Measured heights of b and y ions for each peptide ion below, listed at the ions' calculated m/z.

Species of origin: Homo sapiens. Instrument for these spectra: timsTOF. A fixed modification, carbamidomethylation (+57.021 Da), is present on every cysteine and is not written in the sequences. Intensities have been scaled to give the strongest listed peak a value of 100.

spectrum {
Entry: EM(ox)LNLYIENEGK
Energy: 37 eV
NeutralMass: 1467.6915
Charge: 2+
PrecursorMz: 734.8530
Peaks
productMz=277.085, i=56.2, label=b2
productMz=447.220, i=56.2, label=y4
productMz=504.212, i=62.8, label=b4
productMz=576.262, i=66.1, label=y5
productMz=689.346, i=47.1, label=y6
productMz=852.410, i=70.3, label=y7
productMz=893.444, i=42.1, label=b7
productMz=965.494, i=100.0, label=y8
productMz=1079.537, i=51.2, label=y9
productMz=1136.529, i=82.7, label=b9
productMz=1192.621, i=34.7, label=y10
productMz=1265.572, i=34.7, label=b10
}

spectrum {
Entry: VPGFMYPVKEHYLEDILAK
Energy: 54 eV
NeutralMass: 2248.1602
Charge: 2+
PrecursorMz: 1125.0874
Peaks
productMz=559.345, i=27.1, label=y5
productMz=688.388, i=100.0, label=y6
productMz=695.322, i=85.7, label=b6
productMz=891.443, i=88.6, label=b8
productMz=964.535, i=78.6, label=y8
productMz=1101.594, i=50.0, label=y9
}

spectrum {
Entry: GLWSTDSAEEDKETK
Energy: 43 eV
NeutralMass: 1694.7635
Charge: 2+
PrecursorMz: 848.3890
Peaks
productMz=357.192, i=53.2, label=b3
productMz=377.203, i=44.2, label=y3
productMz=444.224, i=61.7, label=b4
productMz=505.298, i=65.6, label=y4
productMz=545.272, i=100.0, label=b5
productMz=620.325, i=39.6, label=y5
productMz=660.299, i=42.8, label=b6
productMz=749.368, i=13.0, label=y6
productMz=878.410, i=52.6, label=y7
productMz=949.447, i=28.6, label=y8
productMz=1036.479, i=14.3, label=y9
productMz=1151.506, i=46.1, label=y10
productMz=1252.554, i=42.2, label=y11
productMz=1339.586, i=35.1, label=y12
}

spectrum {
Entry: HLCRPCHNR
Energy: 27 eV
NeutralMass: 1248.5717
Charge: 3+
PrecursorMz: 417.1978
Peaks
productMz=251.150, i=34.2, label=b2
productMz=289.162, i=29.9, label=y2
productMz=342.156, i=50.0, label=y5^2
productMz=412.686, i=35.5, label=b6^2
productMz=426.221, i=44.4, label=y3
productMz=481.216, i=48.7, label=b7^2
productMz=500.222, i=100.0, label=y7^2
productMz=538.237, i=33.8, label=b8^2
productMz=556.764, i=49.1, label=y8^2
productMz=586.251, i=12.4, label=y4
productMz=683.304, i=23.9, label=y5
productMz=824.365, i=20.9, label=b6
productMz=961.424, i=29.9, label=b7
}

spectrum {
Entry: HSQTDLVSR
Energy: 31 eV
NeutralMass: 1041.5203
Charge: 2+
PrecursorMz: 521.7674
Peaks
productMz=262.151, i=43.4, label=y2
productMz=353.157, i=32.2, label=b3
productMz=454.204, i=21.9, label=b4
productMz=474.303, i=39.5, label=y4
productMz=569.231, i=24.9, label=b5
productMz=589.330, i=51.2, label=y5
productMz=682.315, i=34.2, label=b6
productMz=690.378, i=100.0, label=y6
productMz=781.384, i=55.6, label=b7
productMz=818.437, i=70.8, label=y7
productMz=868.416, i=34.2, label=b8
productMz=905.469, i=30.7, label=y8
}

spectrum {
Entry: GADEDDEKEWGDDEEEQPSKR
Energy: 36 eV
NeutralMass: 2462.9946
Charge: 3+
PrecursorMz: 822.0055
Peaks
productMz=244.093, i=60.0, label=b3
productMz=308.182, i=84.4, label=y5^2
productMz=487.299, i=48.9, label=y4
productMz=488.162, i=62.2, label=b5
productMz=603.189, i=100.0, label=b6
productMz=615.357, i=26.7, label=y5
productMz=731.766, i=68.9, label=b13^2
productMz=732.232, i=43.7, label=b7
productMz=744.400, i=44.4, label=y6
productMz=860.327, i=41.5, label=b8
productMz=866.892, i=64.5, label=y14^2
productMz=873.442, i=51.1, label=y7
productMz=989.359, i=32.6, label=b17^2
productMz=1002.485, i=43.0, label=y8
productMz=1145.449, i=54.8, label=b20^2
productMz=1175.449, i=31.9, label=b10
productMz=1232.539, i=76.3, label=y10
productMz=1289.560, i=15.6, label=y11
}

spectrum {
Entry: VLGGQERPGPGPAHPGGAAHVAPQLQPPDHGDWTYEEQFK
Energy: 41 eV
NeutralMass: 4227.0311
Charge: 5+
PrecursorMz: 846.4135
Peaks
productMz=270.181, i=38.4, label=b3
productMz=551.282, i=39.3, label=y4
productMz=573.307, i=99.1, label=b12^2
productMz=677.355, i=66.9, label=b14^2
productMz=680.325, i=59.8, label=y5
productMz=740.405, i=100.0, label=b7
productMz=782.903, i=90.2, label=b17^2
productMz=853.940, i=58.9, label=b19^2
productMz=874.881, i=89.3, label=y14^2
productMz=922.469, i=53.6, label=b20^2
productMz=944.436, i=49.1, label=y7
productMz=995.453, i=31.2, label=y16^2
productMz=1007.522, i=83.9, label=b22^2
productMz=1108.008, i=56.2, label=y18^2
productMz=1302.564, i=44.7, label=y10
}

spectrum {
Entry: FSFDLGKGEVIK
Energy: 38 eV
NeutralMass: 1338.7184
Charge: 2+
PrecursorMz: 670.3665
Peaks
productMz=359.265, i=54.7, label=y3
productMz=497.203, i=59.9, label=b4
productMz=545.329, i=71.5, label=y5
productMz=667.309, i=47.4, label=b6
productMz=730.446, i=15.3, label=y7
productMz=795.404, i=29.2, label=b7
productMz=843.530, i=47.4, label=y8
productMz=852.425, i=36.5, label=b8
productMz=958.557, i=25.5, label=y9
productMz=981.468, i=83.9, label=b9
productMz=1080.536, i=52.5, label=b10
productMz=1105.625, i=100.0, label=y10
productMz=1192.657, i=8.0, label=y11
}

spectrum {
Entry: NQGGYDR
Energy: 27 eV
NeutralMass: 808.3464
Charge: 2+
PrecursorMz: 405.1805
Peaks
productMz=290.146, i=60.3, label=y2
productMz=453.209, i=47.7, label=y3
productMz=510.231, i=56.8, label=y4
productMz=567.252, i=100.0, label=y5
productMz=695.311, i=27.1, label=y6
}

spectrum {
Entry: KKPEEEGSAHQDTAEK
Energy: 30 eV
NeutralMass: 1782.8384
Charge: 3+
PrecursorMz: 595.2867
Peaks
productMz=257.197, i=42.4, label=b2
productMz=347.193, i=11.8, label=y3
productMz=354.250, i=61.8, label=b3
productMz=414.696, i=47.1, label=y7^2
productMz=448.240, i=22.4, label=y4
productMz=522.241, i=37.6, label=y10^2
productMz=547.267, i=41.2, label=b10^2
productMz=563.267, i=52.9, label=y5
productMz=586.763, i=47.7, label=y11^2
productMz=651.284, i=32.3, label=y12^2
productMz=668.810, i=25.9, label=b12^2
productMz=691.326, i=25.9, label=y6
productMz=715.805, i=28.8, label=y13^2
productMz=741.378, i=35.9, label=b6
productMz=754.852, i=37.1, label=b14^2
productMz=764.332, i=100.0, label=y14^2
productMz=819.374, i=54.7, label=b15^2
productMz=828.379, i=60.0, label=y15^2
productMz=828.385, i=31.2, label=y7
productMz=885.431, i=27.1, label=b8
productMz=1043.475, i=25.3, label=y10
}

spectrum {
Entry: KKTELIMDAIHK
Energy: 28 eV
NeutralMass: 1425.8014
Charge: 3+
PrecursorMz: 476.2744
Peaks
productMz=284.172, i=99.5, label=y2
productMz=397.256, i=26.2, label=y3
productMz=468.293, i=20.0, label=y4
productMz=487.287, i=8.6, label=b4
productMz=583.320, i=95.2, label=y5
productMz=600.372, i=100.0, label=b5
productMz=649.860, i=9.5, label=y11^2
productMz=713.456, i=12.9, label=b6
productMz=714.360, i=45.2, label=y6
productMz=827.444, i=41.4, label=y7
productMz=844.496, i=29.5, label=b7
productMz=959.523, i=39.5, label=b8
productMz=1030.560, i=27.6, label=b9
productMz=1170.619, i=15.7, label=y10
}

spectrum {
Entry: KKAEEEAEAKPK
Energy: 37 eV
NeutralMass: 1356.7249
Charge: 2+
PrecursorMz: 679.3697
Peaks
productMz=244.166, i=83.6, label=y2
productMz=372.261, i=64.6, label=y3
productMz=443.298, i=51.8, label=y4
productMz=643.377, i=10.0, label=y6
productMz=715.362, i=50.0, label=b6
productMz=772.420, i=100.0, label=y7
productMz=786.399, i=50.0, label=b7
productMz=901.463, i=46.4, label=y8
productMz=915.442, i=68.2, label=b8
productMz=986.479, i=37.3, label=b9
productMz=1030.505, i=77.3, label=y9
productMz=1101.542, i=34.5, label=y10
productMz=1114.574, i=63.6, label=b10
}

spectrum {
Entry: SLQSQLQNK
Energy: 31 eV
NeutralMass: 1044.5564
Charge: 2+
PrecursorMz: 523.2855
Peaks
productMz=261.156, i=51.6, label=y2
productMz=329.182, i=51.6, label=b3
productMz=389.214, i=100.0, label=y3
productMz=416.214, i=35.2, label=b4
productMz=502.298, i=86.8, label=y4
productMz=544.273, i=38.4, label=b5
productMz=630.357, i=42.1, label=y5
productMz=717.389, i=93.7, label=y6
productMz=845.448, i=42.1, label=y7
productMz=899.458, i=41.5, label=b8
productMz=958.532, i=6.3, label=y8
}